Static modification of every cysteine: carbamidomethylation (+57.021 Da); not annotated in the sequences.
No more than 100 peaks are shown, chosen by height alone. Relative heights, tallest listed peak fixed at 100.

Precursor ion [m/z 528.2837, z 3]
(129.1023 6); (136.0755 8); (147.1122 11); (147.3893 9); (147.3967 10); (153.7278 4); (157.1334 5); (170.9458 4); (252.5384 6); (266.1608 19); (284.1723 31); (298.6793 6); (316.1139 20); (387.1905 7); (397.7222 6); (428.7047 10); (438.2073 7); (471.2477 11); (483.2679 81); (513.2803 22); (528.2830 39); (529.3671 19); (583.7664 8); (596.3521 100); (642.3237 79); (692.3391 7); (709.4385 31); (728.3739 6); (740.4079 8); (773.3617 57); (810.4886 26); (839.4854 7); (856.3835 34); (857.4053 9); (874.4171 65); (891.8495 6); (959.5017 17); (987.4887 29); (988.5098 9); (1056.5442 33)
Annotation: 147.1122 = y1 +K, 284.1723 = y2 +H, 483.2679 = y4 +AQ, 596.3521 = y5 +I, 298.6793 = y5^2, 709.4385 = y6 +L, 810.4886 = y7 +T, 513.2803 = b4, 642.3237 = b5 +E, 773.3617 = b6 +M, 387.1905 = b6^2, 874.4171 = b7 +T, 987.4887 = b8 +L, 129.1023 = y1-H2O, 266.1608 = y2-H2O, 428.7047 = b7-H2O^2, 959.5017 = a8, 528.2830 = prec^3
Peptide: LRQDEMTLIAQHK, secure
Modified residues: none | Chemical formula: C67H115N21O21S | Mass error: -0.3 ppm | Matched intensity: 73% | Bonds covered: 8 of 12 | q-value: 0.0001 | Order not shown by the fragments: L1-D4, A10-Q11

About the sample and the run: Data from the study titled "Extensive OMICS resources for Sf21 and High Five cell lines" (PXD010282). The study's record names Spodoptera frugiperda and Trichoplusia ni. Experimental condition: strain: High Five; material: cells; extract: tryptic peptides, high pH reversed-phase prefractionated; method: MaxQuant Andromeda peak list, HCD FTMS. Proteolytic enzyme: trypsin. Processing: isotope clusters collapsed and converted to charge 1; other peaks left as measured.